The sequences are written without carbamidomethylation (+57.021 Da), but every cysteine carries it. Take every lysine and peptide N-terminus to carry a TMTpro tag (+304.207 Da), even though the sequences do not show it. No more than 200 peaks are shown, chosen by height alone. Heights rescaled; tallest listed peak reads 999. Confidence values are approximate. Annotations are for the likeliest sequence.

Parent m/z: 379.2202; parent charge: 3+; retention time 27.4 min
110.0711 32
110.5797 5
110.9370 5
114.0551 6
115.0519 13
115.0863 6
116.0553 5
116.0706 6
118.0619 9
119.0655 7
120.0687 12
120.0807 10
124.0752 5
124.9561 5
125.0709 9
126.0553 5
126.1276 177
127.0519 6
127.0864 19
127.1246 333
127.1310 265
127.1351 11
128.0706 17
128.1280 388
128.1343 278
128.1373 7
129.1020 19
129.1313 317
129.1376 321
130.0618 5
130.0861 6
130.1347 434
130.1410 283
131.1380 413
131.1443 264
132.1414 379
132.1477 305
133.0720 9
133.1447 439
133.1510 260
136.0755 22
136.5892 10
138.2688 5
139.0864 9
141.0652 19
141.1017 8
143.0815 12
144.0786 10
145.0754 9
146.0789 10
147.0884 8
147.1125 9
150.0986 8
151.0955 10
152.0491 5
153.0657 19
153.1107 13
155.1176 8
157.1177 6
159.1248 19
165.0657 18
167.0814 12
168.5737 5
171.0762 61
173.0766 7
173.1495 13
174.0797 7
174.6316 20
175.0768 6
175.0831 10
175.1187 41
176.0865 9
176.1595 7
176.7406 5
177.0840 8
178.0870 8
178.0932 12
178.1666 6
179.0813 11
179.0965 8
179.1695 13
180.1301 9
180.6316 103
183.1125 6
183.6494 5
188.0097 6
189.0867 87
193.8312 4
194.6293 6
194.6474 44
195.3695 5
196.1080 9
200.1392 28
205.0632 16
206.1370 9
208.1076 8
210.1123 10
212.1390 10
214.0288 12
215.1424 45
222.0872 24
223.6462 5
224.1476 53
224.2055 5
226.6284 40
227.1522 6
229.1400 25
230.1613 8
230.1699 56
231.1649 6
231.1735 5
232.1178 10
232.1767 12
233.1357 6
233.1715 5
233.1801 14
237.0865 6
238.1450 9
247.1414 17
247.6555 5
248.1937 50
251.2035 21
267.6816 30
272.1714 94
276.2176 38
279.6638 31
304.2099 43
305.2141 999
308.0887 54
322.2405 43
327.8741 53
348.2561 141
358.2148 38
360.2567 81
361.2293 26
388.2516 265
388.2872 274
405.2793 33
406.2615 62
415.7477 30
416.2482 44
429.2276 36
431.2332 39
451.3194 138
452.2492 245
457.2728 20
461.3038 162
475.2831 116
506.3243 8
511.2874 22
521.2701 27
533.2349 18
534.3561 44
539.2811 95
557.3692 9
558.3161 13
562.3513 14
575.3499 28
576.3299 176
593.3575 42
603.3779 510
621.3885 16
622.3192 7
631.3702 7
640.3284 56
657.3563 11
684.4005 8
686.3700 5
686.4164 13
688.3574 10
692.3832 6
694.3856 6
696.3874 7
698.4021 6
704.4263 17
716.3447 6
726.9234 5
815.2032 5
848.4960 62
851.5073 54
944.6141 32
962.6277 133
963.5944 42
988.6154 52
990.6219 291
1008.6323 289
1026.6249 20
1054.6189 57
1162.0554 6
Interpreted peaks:
175.1187 y1
272.1714 y2
136.5892 y2++
684.4005 y6
452.2492 b1
305.2141 whole tag
126.1276 reporter ion
127.1246 reporter ion
127.1310 reporter ion
127.1351 reporter ion
128.1280 reporter ion
128.1343 reporter ion
128.1373 reporter ion
129.1313 reporter ion
129.1376 reporter ion
130.1347 reporter ion
130.1410 reporter ion
131.1380 reporter ion
131.1443 reporter ion
132.1414 reporter ion
132.1477 reporter ion
133.1447 reporter ion
133.1510 reporter ion
Peptide candidates:
#1 M(ox)LIGEPR (85%)
Molecular formula: C43[13C]7H87N11[15N]2O14S | Theoretical neutral mass: 1134.6392 Da | Mass error: -0.4 ppm | Matched intensity: 53% | Bonds covered: 3 of 6 | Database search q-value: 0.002 | Protein's organism: Rattus norvegicus | Measured neutral mass: 1134.639 Da

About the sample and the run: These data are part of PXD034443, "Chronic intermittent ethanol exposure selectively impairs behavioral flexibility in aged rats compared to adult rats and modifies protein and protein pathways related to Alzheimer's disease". The sample originates from Rattus norvegicus. The proteins were cleaved with trypsin. Spectra from Q Exactive HF.